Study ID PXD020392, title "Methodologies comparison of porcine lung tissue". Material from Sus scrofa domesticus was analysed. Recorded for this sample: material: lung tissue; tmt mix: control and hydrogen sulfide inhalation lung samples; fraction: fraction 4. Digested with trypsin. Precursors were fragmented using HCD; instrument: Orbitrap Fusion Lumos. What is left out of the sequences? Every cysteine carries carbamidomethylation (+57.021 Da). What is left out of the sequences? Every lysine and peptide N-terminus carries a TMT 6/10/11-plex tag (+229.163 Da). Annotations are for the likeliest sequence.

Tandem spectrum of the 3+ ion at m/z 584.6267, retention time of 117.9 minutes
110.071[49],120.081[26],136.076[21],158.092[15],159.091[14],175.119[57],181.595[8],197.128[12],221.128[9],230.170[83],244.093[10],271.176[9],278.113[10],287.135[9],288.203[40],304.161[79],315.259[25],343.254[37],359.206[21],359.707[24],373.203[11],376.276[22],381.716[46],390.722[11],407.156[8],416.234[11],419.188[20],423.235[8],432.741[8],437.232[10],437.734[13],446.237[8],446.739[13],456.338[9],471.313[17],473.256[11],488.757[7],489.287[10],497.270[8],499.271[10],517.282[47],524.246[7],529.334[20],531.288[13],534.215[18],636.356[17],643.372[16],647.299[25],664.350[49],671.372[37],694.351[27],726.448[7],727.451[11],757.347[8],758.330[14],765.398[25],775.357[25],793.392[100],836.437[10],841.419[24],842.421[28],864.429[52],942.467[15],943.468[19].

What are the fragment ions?
175.12 is y1 | 304.16 is y2 | 419.19 is y3 | 534.22 is y4 | 647.30 is y5 | 775.36 is y6 | 416.23 is b2 | 517.28 is b3 | 664.35 is b4 | 793.39 is b5 | 864.43 is b6 | 158.09 is y1-NH3 | 287.14 is y2-NH3 | 757.35 is y6-H2O | 758.33 is y6-NH3 | 499.27 is b3-H2O | 489.29 is a3 | 636.36 is a4 | 765.40 is a5 | 836.44 is a6 | 120.08 is imm. F | 230.17 is tag ion

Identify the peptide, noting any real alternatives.
  EGTFEAIQLDDER | 99%